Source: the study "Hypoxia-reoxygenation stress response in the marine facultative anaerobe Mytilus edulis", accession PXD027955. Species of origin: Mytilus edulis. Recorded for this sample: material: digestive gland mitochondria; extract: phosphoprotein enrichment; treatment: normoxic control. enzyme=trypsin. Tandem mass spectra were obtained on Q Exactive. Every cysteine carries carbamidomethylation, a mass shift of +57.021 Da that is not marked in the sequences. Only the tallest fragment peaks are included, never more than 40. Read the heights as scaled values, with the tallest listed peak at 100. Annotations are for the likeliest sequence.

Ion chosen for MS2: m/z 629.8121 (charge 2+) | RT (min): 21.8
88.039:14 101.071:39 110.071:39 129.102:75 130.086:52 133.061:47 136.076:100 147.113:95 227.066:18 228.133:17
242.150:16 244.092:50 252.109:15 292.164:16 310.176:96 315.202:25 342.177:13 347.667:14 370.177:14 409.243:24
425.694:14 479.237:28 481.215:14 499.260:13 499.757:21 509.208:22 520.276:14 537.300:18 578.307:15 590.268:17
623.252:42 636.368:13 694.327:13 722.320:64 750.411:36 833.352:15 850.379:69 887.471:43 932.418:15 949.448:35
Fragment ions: {"y1 +K": 147.11, "y2 +Y": 310.18, "y3 +V": 409.24, "y4 +Q": 537.30, "y5 +V": 636.37, "y6 +N": 750.41, "y7 +H": 887.47, "b2 +DQ": 244.09, "b4 +QH": 509.21, "b5 +N": 623.25, "b6 +V": 722.32, "b7 +Q": 850.38, "b7 2+": 425.69, "b8 +V": 949.45, "y1-H2O": 129.10, "y1-NH3": 130.09, "y2-H2O": 292.16, "y4-NH3": 520.28, "y8-NH3 2+": 499.76, "b2-NH3": 227.07, "b7-NH3": 833.35, "b8-NH3": 932.42, "a1": 88.04, "a4": 481.22, "a6": 694.33, "internal VQ": 228.13, "internal HN": 252.11, "internal NVQ": 342.18, "internal QHNV": 479.24, "imm(Q)": 101.07, "imm(H)": 110.07, "imm(Y)": 136.08}
Candidate peptides:
* DQQHNVQVYK (firm)
Chemical formula: C54H83N17O18 | Theoretical neutral mass: 1257.6102 Da | Mass error: -0.4 ppm | Explained intensity: 88% | Protein's organism: Mytilus edulis | Precursor neutral mass: 1257.610 Da | Residues whose order the peaks leave open: D1-Q2